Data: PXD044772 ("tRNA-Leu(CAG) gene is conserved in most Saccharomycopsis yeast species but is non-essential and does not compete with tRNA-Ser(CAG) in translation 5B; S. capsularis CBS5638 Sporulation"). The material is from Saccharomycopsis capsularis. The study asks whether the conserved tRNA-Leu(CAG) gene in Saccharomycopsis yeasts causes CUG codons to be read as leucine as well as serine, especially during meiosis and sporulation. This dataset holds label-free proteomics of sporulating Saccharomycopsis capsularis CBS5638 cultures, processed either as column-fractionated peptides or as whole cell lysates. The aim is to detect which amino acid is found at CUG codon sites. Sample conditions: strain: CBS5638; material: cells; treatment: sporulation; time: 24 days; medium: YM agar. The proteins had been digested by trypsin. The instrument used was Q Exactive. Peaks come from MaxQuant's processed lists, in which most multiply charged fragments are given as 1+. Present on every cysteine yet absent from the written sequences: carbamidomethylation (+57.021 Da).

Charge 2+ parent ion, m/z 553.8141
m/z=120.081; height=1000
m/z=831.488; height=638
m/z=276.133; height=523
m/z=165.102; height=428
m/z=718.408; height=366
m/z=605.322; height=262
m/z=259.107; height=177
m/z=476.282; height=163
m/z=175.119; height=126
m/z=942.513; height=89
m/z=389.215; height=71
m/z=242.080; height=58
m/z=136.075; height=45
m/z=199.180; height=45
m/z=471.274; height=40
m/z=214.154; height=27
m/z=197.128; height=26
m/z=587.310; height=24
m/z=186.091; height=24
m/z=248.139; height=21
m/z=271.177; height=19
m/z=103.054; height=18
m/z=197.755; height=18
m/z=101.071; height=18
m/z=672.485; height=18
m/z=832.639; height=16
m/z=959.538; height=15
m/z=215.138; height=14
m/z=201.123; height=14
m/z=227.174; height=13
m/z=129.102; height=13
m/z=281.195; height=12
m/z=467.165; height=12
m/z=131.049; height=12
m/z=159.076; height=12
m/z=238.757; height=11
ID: FQLIESTLR (99%)
Chemical formula: C50H83N13O15 | Precursor error: +0.4 ppm | Intensity explained: 83% | Backbone bonds with an ion: 6 of 8 | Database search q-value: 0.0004 | Stretches of unproven order: S6-L8
Peak assignments: imm Q = 101.071, imm F = 120.081, y1 = 175.119, internal-TL-H2O = 197.128, internal-LI-CO = 199.180, internal-TL = 215.138, internal-LI = 227.174, a2 = 248.139, b2-NH3 = 259.107, y2-NH3 = 271.177, b2 = 276.133, b3 = 389.215, y8-H2O++ = 471.274, y4 = 476.282, y5-H2O = 587.310, y5 = 605.322, y6 = 718.408, y7 = 831.488, y8-NH3 = 942.513, y8 = 959.538